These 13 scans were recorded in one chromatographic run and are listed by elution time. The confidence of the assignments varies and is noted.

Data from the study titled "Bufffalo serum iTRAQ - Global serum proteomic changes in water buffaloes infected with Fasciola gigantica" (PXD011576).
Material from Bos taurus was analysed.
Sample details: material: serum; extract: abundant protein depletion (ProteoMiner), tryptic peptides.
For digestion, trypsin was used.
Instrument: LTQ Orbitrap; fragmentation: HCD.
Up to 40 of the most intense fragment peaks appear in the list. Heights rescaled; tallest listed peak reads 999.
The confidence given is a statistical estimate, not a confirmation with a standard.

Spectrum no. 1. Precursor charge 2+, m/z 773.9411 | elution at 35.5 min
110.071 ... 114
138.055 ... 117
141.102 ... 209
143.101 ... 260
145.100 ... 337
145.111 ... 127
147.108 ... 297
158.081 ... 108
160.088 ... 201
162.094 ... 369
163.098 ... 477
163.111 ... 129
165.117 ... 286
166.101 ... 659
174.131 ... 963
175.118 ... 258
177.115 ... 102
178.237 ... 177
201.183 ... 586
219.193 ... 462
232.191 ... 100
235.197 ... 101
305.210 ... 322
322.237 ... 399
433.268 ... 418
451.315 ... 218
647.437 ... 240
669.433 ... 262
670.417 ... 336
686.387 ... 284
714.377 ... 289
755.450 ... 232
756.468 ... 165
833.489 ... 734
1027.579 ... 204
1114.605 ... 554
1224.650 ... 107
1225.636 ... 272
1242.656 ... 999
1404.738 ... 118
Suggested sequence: (+304.21)-QSGHPTFLVTR - 50%
Measured neutral mass: 1545.868 Da
Annotation: 833.49 (y7), 1114.61 (y10), 433.27 (b1), 305.21 (whole tag), 714.38 (b4), 686.39 (a4), 175.12 (y1), 1027.58 (y9), 110.07 (imm H)

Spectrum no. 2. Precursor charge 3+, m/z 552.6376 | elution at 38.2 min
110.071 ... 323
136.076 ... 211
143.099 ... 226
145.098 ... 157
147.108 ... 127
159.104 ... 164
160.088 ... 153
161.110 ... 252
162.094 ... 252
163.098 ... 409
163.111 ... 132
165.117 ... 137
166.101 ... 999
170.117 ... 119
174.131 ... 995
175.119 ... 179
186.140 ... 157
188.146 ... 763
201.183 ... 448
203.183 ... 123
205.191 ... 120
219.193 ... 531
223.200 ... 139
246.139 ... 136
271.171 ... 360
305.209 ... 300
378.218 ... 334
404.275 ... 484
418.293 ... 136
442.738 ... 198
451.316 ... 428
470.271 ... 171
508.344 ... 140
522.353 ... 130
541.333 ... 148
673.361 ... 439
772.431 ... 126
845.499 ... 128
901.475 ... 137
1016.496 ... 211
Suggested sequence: (+304.21)-VHVDEVGGE(+14.02)ALGR - 80%
Measured neutral mass: 1654.891 Da
Annotation: 404.28 (b1), 673.36 (y7), 271.17 (b2(2+)), 378.22 (b4(2+)), 110.07 (imm H), 305.21 (whole tag), 1016.50 (y10), 442.74 (b5(2+)), 175.12 (y1), 541.33 (b2), 901.48 (y9), 772.43 (y8)

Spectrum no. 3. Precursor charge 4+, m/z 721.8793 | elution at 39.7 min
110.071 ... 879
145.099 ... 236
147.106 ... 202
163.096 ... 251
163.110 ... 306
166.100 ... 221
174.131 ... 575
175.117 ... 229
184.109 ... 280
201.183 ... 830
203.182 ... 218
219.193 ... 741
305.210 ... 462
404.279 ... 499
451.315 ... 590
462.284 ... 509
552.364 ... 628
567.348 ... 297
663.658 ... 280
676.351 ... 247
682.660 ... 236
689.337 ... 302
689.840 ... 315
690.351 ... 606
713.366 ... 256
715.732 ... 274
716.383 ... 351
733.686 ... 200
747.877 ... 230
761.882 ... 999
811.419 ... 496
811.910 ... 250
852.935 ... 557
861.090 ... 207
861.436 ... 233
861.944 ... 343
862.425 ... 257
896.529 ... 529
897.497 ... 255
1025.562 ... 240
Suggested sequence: [+304.2054]-SK[+304.2054]GSYSC[+58.0055]E[+14.0157]VTHEGSTVTK[+304.2054] - 40%
Measured neutral mass: 2883.488 Da
Annotation: 761.88 (b8(2+)), 110.07 (imm H), 552.36 (y2), 690.35 (b7(2+)), 451.32 (y1), 852.94 (b10-H2O(2+)), 896.53 (y6), 811.42 (b9(2+)), 305.21 (whole tag), 861.94 (b10(2+)), 663.66 (b12(3+)), 1025.56 (y7), 682.66 (b13(3+))

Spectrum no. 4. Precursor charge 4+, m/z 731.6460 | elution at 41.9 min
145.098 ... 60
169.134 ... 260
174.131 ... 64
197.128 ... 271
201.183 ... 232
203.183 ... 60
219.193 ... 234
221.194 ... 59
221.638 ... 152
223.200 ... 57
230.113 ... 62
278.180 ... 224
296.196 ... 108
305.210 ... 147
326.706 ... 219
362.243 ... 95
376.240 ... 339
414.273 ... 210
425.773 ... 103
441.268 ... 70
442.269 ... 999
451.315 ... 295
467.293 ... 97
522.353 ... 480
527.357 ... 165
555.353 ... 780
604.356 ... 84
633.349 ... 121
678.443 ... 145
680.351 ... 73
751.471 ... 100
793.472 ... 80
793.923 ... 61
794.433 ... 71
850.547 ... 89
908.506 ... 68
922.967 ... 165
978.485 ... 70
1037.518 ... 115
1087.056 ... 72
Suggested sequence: (+304.21)-HIPVVTQGSNVQSLTQDDGVAK(+304.21), carrying a sodium ion in place of a proton (+21.982 Da) at an undetermined site - 90%
Measured neutral mass: 2922.555 Da
Annotation: 442.27 (b1), 555.35 (b2), 522.35 (y2), 376.24 (b4(2+)), 451.32 (y1), 197.13 (internal PV), 169.13 (internal PV-CO), 278.18 (b2(2+)), 326.71 (b3(2+)), 414.27 (a1), 527.36 (a2), 922.97 (y15(2+)), 221.64 (b1(2+)), 305.21 (whole tag), 678.44 (y4), 1037.52 (y17(2+)), 296.20 (internal PVV), 425.77 (b5(2+)), 751.47 (b4), 467.29 (b6-H2O(2+)), 850.55 (b5), 793.47 (y5), 680.35 (y10(2+)), 1087.06 (y18(2+)), 978.49 (y16-NH3(2+)), 230.11 (internal TQ), 793.92 (y12(2+))

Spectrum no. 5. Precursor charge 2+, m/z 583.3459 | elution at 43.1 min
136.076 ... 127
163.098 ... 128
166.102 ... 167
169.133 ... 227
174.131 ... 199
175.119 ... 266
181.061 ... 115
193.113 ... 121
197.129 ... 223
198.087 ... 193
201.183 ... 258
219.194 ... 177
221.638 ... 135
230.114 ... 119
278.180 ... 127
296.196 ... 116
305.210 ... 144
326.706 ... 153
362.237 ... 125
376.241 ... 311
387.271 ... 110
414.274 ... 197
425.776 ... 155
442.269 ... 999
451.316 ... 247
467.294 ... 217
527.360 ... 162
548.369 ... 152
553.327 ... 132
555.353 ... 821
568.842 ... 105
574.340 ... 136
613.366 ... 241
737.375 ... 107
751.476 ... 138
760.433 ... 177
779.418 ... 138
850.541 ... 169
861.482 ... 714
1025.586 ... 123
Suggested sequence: (+304.21)-TFPEVLR - 40%
Measured neutral mass: 1164.677 Da
Annotation: 175.12 (y1), 613.37 (y5), 760.43 (y6), 305.21 (whole tag), 779.42 (b4), 574.34 (precursor-H2O(2+)), 553.33 (b2), 387.27 (y3)

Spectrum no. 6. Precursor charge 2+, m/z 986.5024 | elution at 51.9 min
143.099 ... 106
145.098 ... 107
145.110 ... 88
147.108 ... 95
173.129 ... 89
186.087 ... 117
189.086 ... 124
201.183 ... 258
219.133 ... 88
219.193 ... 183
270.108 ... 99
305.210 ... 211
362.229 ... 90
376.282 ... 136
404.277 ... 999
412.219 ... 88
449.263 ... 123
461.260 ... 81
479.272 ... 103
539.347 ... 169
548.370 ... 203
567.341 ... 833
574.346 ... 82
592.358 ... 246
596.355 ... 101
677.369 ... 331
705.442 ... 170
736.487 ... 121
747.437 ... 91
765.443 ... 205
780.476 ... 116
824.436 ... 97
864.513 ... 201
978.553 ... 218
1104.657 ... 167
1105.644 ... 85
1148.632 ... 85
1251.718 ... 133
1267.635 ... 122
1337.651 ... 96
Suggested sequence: [+304.2054]-VYPTVNC[+58.0055]QSLGQTSL - 90%
Measured neutral mass: 1970.990 Da
Annotation: 404.28 (b1), 567.34 (b2), 978.55 (b6), 305.21 (whole tag), 765.44 (b4), 864.51 (b5), 539.35 (a2), 376.28 (a1), 189.09 (internal TS), 1267.64 (b8), 186.09 (internal GQ), 1337.65 (b9-NH3), 747.44 (b4-H2O), 219.13 (y2), 412.22 (internal PTVN)

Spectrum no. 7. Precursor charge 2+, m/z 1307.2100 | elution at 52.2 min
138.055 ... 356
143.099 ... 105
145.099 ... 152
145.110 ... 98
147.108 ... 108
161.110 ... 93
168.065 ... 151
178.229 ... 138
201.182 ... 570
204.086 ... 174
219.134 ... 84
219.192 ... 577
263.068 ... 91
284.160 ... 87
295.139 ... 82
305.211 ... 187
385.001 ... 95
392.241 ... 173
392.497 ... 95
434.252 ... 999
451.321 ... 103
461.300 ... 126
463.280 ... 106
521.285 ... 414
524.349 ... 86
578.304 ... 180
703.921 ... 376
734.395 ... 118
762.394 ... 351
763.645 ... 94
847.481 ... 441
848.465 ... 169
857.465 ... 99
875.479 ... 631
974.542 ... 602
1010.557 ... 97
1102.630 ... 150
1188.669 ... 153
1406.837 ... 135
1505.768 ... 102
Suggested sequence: [+304.2054]-ESGPSLVK[+304.2054]PSQTLSLTC[+58.0055]TV - 90%
Measured neutral mass: 2612.405 Da
Annotation: 434.25 (b1), 875.48 (b6), 974.54 (b7), 847.48 (a6), 521.29 (b2), 762.39 (b5), 305.21 (whole tag), 578.30 (b3), 1406.84 (b8), 734.40 (a5), 857.47 (b6-H2O), 219.13 (y2)

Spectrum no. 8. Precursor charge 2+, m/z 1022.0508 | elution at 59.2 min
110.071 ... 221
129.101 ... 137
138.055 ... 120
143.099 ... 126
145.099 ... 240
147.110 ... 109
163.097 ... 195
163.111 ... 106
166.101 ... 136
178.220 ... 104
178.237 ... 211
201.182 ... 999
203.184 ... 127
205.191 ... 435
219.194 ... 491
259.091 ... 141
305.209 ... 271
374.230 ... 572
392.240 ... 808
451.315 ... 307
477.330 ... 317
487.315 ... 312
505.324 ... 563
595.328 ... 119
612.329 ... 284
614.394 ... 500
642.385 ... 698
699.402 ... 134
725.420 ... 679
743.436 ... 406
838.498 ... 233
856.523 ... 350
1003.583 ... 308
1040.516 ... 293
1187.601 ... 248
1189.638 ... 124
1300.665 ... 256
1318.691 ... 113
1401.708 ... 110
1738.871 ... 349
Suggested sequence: none found
Measured neutral mass: 2042.087 Da

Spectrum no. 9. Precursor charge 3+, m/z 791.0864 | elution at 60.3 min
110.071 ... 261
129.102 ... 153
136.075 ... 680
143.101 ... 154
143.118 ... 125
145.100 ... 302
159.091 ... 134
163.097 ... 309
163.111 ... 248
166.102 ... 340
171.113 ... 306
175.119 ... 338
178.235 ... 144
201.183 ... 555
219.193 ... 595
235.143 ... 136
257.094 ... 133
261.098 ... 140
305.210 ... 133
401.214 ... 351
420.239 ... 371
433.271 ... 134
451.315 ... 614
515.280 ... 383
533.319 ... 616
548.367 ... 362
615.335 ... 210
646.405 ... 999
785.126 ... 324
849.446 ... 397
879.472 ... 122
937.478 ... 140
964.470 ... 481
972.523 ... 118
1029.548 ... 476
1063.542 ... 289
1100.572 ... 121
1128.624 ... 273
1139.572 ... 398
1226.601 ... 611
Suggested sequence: (+304.21)-DLLPDNGVYIDSFTLPER picked at isotope +3 - 99%
Intensity explained: 40%
Cleavages seen: 10 of 17
Measured neutral mass: 2370.237 Da (M+3 peak)
Annotation: 646.41 (b3), 136.08 (imm Y), 533.32 (b2), 964.47 (y8), 1029.55 (b7), 849.45 (y7), 420.24 (b1), 401.21 (y3), 175.12 (y1), 1128.62 (b8), 305.21 (whole tag), 972.52 (b6)

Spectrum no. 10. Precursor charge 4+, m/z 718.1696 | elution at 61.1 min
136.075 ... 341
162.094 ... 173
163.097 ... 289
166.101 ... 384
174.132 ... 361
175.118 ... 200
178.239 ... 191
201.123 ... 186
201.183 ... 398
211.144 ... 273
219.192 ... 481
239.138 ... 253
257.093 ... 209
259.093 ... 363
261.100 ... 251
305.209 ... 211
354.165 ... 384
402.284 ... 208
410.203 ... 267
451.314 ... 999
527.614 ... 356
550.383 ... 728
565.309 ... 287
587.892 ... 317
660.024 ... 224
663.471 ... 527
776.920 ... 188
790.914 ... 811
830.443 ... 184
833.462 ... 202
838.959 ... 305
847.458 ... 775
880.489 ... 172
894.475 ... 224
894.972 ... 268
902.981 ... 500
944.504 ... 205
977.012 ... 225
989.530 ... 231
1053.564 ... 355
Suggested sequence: [+304.2054]-K[+304.2054]RC[+58.0055]ENPGELLNGQVIVK[+304.2054] picked at isotope +2 - 85%
Measured neutral mass: 2868.649 Da (M+2 peak)
Annotation: 451.31 (y1), 790.91 (b8(2+)), 847.46 (b9(2+)), 550.38 (y2), 663.47 (y3), 527.61 (b8(3+)), 1053.56 (b13(2+)), 838.96 (b9-NH3(2+)), 565.31 (b9(3+)), 989.53 (b12(2+)), 660.02 (b12(3+)), 305.21 (whole tag)

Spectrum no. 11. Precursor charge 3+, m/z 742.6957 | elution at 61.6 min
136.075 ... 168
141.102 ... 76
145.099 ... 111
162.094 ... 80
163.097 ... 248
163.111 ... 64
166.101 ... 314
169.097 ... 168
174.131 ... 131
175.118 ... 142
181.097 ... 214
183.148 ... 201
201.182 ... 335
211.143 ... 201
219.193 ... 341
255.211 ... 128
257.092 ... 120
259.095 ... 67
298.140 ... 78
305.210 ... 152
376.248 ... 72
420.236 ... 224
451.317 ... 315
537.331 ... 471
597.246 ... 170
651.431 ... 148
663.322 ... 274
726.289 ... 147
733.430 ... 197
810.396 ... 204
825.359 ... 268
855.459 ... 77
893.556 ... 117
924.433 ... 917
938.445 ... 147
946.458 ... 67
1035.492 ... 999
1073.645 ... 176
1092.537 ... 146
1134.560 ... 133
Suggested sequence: no confident match
Measured neutral mass: 2225.065 Da

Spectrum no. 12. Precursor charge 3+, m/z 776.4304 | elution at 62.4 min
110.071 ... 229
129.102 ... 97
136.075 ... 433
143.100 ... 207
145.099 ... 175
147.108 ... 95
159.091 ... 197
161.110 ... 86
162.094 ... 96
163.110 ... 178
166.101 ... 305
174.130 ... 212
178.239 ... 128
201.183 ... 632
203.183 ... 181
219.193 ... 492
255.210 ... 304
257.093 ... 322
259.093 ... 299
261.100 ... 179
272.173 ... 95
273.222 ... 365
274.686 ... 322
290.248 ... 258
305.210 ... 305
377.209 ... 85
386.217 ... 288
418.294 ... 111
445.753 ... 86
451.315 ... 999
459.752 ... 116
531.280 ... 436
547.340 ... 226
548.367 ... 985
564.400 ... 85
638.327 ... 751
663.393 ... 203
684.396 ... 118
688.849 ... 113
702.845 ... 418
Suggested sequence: (+304.21)-IEHSFE(+14.02)VDEYVLPK(+304.21) - 85%
Intensity explained: 52%
Cleavages seen: 10 of 13
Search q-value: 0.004
Measured neutral mass: 2326.269 Da
Annotation: 451.32 (y1), 548.37 (y2), 638.33 (b8(2+)), 531.28 (b6(2+)), 136.08 (imm Y), 702.85 (b9(2+)), 274.69 (y2(2+)), 305.21 (whole tag), 386.22 (b4(2+)), 110.07 (imm H), 547.34 (b2), 684.40 (b3), 459.75 (b5(2+)), 418.29 (b1), 377.21 (b4-H2O(2+))

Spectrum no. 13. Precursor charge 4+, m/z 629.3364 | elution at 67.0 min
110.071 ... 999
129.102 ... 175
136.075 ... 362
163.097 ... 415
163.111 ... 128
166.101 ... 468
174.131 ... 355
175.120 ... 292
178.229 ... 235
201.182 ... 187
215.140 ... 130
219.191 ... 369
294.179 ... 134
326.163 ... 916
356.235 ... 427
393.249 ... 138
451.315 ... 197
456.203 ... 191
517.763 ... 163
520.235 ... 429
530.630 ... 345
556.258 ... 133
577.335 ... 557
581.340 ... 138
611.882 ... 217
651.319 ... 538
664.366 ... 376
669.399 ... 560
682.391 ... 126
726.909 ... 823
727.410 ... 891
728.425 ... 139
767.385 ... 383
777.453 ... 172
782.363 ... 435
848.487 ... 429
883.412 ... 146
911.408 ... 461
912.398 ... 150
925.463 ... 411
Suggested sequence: (+304.21)-FEADTGHN(+0.98)DVALLDLARPVR - 75%
Measured neutral mass: 2513.316 Da
Annotation: 110.07 (imm H), 727.41 (y13(2+)+i), 726.91 (y13(2+)), 669.40 (y12(2+)), 356.24 (y6(2+)), 925.46 (b6), 767.39 (b4), 530.63 (y14(3+)), 175.12 (y1), 611.88 (y11(2+))